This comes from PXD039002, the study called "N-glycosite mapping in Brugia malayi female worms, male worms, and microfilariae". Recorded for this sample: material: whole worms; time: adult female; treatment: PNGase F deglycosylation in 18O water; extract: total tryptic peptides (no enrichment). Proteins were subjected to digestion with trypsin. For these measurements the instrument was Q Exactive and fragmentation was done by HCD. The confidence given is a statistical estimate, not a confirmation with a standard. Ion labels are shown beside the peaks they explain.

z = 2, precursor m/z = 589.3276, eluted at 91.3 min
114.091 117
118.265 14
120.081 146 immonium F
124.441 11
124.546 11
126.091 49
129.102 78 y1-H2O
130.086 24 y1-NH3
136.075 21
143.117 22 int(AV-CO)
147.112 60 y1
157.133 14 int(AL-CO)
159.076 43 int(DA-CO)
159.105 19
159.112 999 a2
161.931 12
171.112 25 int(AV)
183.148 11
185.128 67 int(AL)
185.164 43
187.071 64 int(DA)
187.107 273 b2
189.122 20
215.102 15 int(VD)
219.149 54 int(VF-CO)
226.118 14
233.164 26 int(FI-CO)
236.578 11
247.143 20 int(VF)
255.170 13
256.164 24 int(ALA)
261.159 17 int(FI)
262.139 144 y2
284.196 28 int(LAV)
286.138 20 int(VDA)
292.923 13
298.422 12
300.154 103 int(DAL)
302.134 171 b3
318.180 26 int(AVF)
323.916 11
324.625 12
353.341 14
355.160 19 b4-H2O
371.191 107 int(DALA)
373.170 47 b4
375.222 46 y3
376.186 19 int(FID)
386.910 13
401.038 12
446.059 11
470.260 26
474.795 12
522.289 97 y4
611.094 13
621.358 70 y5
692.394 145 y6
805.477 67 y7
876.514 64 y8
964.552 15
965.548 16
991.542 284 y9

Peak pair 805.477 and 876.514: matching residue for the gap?
gap=71.037; residue=alanine (A); residue mass=71.037

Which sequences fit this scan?
SVDALAVFIDK
Certainty: near certain

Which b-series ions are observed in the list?
b2, b3 and b4.

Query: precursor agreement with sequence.
The mass error is +1.4 ppm, as the calculated m/z is 589.3268.